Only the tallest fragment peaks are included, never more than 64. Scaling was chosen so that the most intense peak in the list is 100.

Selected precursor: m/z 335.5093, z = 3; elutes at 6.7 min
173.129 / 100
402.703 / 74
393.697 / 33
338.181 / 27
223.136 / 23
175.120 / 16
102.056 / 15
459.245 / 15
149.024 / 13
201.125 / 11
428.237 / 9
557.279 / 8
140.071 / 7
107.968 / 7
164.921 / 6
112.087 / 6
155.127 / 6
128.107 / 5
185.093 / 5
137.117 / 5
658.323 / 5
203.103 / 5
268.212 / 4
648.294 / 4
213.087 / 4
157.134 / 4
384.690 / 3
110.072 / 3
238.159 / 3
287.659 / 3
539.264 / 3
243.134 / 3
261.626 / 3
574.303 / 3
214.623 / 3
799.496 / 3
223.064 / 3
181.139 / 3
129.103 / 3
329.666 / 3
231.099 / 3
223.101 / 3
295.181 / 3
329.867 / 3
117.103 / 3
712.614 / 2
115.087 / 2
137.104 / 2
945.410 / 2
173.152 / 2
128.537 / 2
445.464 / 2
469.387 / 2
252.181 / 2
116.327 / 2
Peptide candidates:
* SLETENRR 0.99
Modifications: none; Calculated mass: 1003.5047 Da; Precursor mass error: +1.4 ppm; Protein: Keratin, type I cytoskeletal 18 (KRT18, P05783); Organism: Homo sapiens; Measured neutral mass: 1003.506 Da; Residues whose order the peaks leave open: N6-R7
Interpreted peaks:
173.129 / 100 <a2>
402.703 / 74 <y6++>
393.697 / 33 <y6-H2O++>
338.181 / 27 <y5++>
223.136 / 23 <y3++>
175.120 / 16 <y1>
102.056 / 15 <immonium E>
459.245 / 15 <y7++>
149.024 / 13 <unassigned>
201.125 / 11 <b2>
428.237 / 9 <y3-NH3>
557.279 / 8 <y4-NH3>
140.071 / 7 <unassigned>
107.968 / 7 <unassigned>
164.921 / 6 <unassigned>
112.087 / 6 <immonium R-NH3>
155.127 / 6 <unassigned>
128.107 / 5 <unassigned>
185.093 / 5 <unassigned>
137.117 / 5 <unassigned>
658.323 / 5 <y5-NH3>
203.103 / 5 <internal ET-CO>
268.212 / 4 <unassigned>
648.294 / 4 <unassigned>
213.087 / 4 <internal ET-H2O>
157.134 / 4 <unassigned>
384.690 / 3 <unassigned>
110.072 / 3 <unassigned>
238.159 / 3 <unassigned>
287.659 / 3 <y4++>
539.264 / 3 <unassigned>
243.134 / 3 <internal LE>
261.626 / 3 <unassigned>
574.303 / 3 <y4>
214.623 / 3 <y3-NH3++>
799.496 / 3 <unassigned>
223.064 / 3 <unassigned>
181.139 / 3 <unassigned>
129.103 / 3 <unassigned>
329.666 / 3 <y5-NH3++>
231.099 / 3 <internal ET>
223.101 / 3 <unassigned>
295.181 / 3 <unassigned>
329.867 / 3 <unassigned>
117.103 / 3 <unassigned>
712.614 / 2 <unassigned>
115.087 / 2 <unassigned>
137.104 / 2 <unassigned>
945.410 / 2 <unassigned>
173.152 / 2 <unassigned>
128.537 / 2 <unassigned>
445.464 / 2 <unassigned>
469.387 / 2 <unassigned>
252.181 / 2 <unassigned>
116.327 / 2 <unassigned>

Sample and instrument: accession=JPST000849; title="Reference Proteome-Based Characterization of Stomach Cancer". The sample comes from Homo sapiens. Proteins were cut into peptides with trypsin. MS/MS on Q Exactive, fragmentation by HCD.